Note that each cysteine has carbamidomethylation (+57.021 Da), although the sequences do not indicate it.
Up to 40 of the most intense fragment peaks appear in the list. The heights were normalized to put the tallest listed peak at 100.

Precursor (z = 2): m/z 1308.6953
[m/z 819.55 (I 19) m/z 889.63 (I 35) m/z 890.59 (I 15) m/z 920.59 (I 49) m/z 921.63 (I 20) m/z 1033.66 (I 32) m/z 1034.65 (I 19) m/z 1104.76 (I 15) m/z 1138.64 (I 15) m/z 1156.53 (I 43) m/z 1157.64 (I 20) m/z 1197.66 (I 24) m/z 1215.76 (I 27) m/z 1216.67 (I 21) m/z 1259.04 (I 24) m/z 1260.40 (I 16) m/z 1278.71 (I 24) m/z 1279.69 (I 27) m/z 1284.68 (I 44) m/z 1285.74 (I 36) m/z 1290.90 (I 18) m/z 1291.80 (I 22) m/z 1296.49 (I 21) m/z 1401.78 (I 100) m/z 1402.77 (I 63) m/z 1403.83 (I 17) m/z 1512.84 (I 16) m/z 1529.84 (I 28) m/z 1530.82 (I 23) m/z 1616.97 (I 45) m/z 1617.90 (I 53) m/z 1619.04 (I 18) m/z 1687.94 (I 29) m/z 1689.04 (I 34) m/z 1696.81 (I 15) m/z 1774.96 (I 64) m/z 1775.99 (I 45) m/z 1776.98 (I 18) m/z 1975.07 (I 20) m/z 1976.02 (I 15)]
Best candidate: LSAGELASLSASQVPTALTFEEPVAK
Conf.: 0.90
Molecular formula: C116H190N28O40 | Share of listed intensity explained: 64% | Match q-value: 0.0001
Explained peaks:
y7: 819.55
y8: 920.59
y8 isotope: 921.63
y9: 1033.66
y9 isotope: 1034.65
y10: 1104.76
b13-H2O: 1197.66
b13: 1215.76
b13 isotope: 1216.67
y13: 1401.78
y13 isotope: 1402.77
b16: 1512.84
y14: 1529.84
y14 isotope: 1530.82
y15: 1616.97
y15 isotope: 1617.90
y16: 1687.94
y16 isotope: 1689.04
y17: 1774.96
y17 isotope: 1775.99
y19: 1975.07
y19 isotope: 1976.02

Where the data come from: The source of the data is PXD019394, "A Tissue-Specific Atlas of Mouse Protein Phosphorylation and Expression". Sample species: Mus musculus. Sample details: run type: fraction series; material: brain; extract: whole proteome, in-gel tryptic digest; fraction: 5. The protease used was trypsin. Precursors were fragmented using CID; instrument: LTQ Orbitrap. Fragments were measured at unit resolution, so match them within 0.5 m/z.